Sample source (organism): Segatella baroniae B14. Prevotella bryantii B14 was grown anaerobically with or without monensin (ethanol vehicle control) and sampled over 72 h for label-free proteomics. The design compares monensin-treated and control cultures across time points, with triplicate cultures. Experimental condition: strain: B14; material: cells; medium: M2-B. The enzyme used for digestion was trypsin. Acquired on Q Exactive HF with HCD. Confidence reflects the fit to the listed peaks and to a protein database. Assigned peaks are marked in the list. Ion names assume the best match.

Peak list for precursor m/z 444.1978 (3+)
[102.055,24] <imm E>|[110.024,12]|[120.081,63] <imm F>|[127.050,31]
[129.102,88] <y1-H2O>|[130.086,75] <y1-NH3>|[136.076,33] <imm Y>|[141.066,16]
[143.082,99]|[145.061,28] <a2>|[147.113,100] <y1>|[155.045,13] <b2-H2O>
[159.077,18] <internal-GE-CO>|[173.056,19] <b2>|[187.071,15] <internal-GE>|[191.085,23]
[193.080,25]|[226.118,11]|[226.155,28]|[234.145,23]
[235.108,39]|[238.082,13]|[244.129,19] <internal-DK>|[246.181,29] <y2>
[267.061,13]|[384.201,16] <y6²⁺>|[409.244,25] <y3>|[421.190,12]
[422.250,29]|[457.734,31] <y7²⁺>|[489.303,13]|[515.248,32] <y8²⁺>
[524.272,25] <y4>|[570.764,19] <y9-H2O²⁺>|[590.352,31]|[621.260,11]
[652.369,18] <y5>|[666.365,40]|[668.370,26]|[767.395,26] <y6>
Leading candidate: DGEDFDKDYVK
Posterior probability: 0.99
Lower-ranked matches: none close
Monoisotopic mass: 1329.5725 Da
Precursor error: -0.7 ppm
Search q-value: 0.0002
Source protein: Peptidase, M16 family (PBR_0432, D8DUF2)
Location: 898-908
Measured neutral mass: 1329.572 Da